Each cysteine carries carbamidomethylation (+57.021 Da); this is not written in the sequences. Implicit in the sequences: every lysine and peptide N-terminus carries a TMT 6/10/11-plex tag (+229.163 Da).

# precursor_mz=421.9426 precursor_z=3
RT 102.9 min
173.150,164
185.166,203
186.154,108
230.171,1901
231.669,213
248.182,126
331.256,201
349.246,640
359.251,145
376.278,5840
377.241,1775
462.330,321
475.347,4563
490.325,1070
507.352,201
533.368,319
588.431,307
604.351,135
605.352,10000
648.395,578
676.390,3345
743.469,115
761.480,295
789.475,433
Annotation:
376.278 y1 +K
475.347 y2 +V
588.431 y3 +L
377.241 b1 +F
490.325 b2 +I
605.352 b3 +D
676.390 b4 +A
789.475 b5 +L
359.251 y1-NH3
349.246 a1
462.330 a2
648.395 a4
761.480 a5
230.171 tag ion
Sequences that fit:
1. FIDALVK - 99%
Formula: C55[13C]8H104N10[15N]2O14; Share of listed intensity explained: 95%; Bond coverage: 6 of 6; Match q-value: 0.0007; Source protein: Peptidoglycan-binding LysM (Dhaf_2242, B8FSR2); Location: 319-325; Species: Desulfitobacterium hafniense; Precursor neutral mass: 1262.806 Da; Order taken from the database: none

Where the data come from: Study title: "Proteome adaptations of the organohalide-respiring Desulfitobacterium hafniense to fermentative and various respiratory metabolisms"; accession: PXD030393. Organism(s): Desulfitobacterium hafniense DCB-2. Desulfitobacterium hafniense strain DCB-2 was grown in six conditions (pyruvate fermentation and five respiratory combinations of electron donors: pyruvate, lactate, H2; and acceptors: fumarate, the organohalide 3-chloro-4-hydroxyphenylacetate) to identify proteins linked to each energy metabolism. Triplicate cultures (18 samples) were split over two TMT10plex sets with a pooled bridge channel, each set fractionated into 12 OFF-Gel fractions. The peptides come from proteins digested with trypsin. The spectra come from Orbitrap Fusion Lumos, and fragmentation was by HCD.